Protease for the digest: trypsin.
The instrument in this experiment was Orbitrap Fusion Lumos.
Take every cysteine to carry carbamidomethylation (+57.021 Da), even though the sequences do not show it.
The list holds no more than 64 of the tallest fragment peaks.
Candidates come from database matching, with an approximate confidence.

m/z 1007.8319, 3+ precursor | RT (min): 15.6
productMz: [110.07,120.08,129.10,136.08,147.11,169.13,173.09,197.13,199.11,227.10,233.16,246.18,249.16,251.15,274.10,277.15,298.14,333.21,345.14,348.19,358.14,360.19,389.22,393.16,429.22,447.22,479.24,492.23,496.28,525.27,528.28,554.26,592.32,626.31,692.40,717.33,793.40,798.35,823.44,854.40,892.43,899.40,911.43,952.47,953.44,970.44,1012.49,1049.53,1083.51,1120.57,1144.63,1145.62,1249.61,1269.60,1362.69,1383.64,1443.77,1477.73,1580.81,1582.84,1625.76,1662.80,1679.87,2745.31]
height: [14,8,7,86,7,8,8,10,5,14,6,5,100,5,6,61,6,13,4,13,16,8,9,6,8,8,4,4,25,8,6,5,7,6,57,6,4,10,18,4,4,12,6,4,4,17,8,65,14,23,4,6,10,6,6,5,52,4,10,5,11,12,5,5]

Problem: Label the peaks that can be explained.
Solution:
| m/z | ion |
|---|---|
| 147.11 | y1 +K |
| 246.18 | y2 +V |
| 333.21 | y3 +S |
| 496.28 | y4 +Y |
| 692.40 | y6 +PV |
| 823.44 | y7 +M |
| 1049.53 | y9 +PE |
| 525.27 | y9^2+ |
| 1120.57 | y10 +A |
| 1249.61 | y11 +E |
| 1362.69 | y12 +L |
| 2745.31 | y25 |
| 277.15 | b2 +YL |
| 348.19 | b3 +A |
| 129.10 | y1-18 |
| 249.16 | a2 |
| 169.13 | internal PV-28 |
| 173.09 | internal AT |
| 197.13 | internal PV |
| 199.11 | internal PE-28 |
| 227.10 | internal PE |
| 251.15 | internal LH |
| 274.10 | internal TGD |
| 298.14 | internal EAP |
| 345.14 | internal ATGD |
| 358.14 | internal PEM |
| 360.19 | internal PVY |
| 447.22 | internal PVYS |
| 554.26 | internal PEMPV |
| 110.07 | imm. H |
| 120.08 | imm. F |
| 136.08 | imm. Y |

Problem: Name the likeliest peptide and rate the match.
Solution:
1. YLATGDFGGNLHIWNLEAPEMPVYSVK	99%

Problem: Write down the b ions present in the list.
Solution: b2 and b3.

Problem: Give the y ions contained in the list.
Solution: y1, y2, y3, y4, y6, y7, y9, y10, y11, y12 and y25.

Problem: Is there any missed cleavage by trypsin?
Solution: Missed sites: 0.

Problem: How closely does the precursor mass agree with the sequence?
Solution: m/z calculated: 1007.8320. Resulting error: -0.1 ppm.